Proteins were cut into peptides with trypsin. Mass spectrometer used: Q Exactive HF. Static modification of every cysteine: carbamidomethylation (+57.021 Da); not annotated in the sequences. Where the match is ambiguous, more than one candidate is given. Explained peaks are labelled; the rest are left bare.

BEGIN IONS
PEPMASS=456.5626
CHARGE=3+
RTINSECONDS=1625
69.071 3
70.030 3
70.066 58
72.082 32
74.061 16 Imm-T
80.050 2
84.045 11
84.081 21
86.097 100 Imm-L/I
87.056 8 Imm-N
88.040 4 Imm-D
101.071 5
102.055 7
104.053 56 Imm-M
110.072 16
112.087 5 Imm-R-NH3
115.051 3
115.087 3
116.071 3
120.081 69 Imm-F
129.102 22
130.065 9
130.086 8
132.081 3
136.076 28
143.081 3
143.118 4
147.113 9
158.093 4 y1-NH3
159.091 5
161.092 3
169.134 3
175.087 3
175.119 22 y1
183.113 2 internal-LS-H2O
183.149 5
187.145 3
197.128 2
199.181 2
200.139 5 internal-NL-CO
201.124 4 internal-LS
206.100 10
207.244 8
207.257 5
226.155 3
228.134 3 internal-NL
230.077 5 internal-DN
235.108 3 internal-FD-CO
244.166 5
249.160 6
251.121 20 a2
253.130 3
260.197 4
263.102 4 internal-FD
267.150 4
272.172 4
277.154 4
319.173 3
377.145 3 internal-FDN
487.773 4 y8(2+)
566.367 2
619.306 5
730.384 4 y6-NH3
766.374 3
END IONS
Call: MFDNLTDRLSR
Chance of being right: 0.60
Precursor neutral mass: 1366.666 Da